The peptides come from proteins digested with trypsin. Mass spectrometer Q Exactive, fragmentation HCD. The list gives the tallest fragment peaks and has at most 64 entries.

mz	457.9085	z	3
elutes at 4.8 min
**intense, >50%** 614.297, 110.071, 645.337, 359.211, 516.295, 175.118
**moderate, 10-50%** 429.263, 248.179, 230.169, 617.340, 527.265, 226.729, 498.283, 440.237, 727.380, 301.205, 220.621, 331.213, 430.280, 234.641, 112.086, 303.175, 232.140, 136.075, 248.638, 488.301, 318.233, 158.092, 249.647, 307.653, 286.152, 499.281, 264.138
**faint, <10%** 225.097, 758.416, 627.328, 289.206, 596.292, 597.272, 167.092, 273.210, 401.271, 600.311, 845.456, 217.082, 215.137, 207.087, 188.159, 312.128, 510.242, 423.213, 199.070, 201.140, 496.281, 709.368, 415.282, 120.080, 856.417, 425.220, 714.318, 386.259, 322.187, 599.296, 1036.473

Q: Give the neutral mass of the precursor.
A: That works out to 1370.704 Da: (m/z − 1.00728) × 3.

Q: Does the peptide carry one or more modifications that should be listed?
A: Yes. The peptide carries the following: a TMT 6/10/11-plex tag on the N-terminus.

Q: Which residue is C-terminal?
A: Arginine (R).

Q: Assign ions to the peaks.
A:
m/z 614.297: y5
m/z 110.071: H immonium
m/z 645.337: b4
m/z 516.295: b3
m/z 175.118: y1
m/z 429.263: b2
m/z 230.169: whole tag
m/z 617.340: a4
m/z 527.265: y4
m/z 498.283: b3-H2O
m/z 440.237: y3
m/z 727.380: y6
m/z 301.205: b1
m/z 220.621: y3^2
m/z 112.086: R-NH3 immonium
m/z 303.175: y2
m/z 488.301: a3
m/z 158.092: y1-NH3
m/z 307.653: y5^2
m/z 286.152: y2-NH3
m/z 499.281: b3-H2O iso1
m/z 264.138: y4^2
m/z 225.097: SH internal
m/z 758.416: b5
m/z 627.328: b4-H2O
m/z 596.292: y5-H2O
m/z 597.272: y5-NH3
m/z 273.210: a1
m/z 401.271: a2
m/z 845.456: b6
m/z 217.082: SE internal
m/z 207.087: SH-H2O internal
m/z 312.128: SSH internal
m/z 510.242: y4-NH3
m/z 423.213: y3-NH3
m/z 199.070: SE-H2O internal
m/z 709.368: y6-H2O
m/z 856.417: y7
m/z 599.296: b9^2

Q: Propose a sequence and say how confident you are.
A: (tmt)-AQSELSSHQR, 0.99

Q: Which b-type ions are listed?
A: b1, b2, b3, b4, b5, b6 and b9.

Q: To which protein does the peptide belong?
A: Proteasome subunit alpha type-1-A (PAF1, P34066), residues 52 to 61; it is shared, with other genes numbering 3.

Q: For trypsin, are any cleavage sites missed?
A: Count: 0.

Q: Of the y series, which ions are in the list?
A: y1, y2, y3, y4, y5, y6 and y7.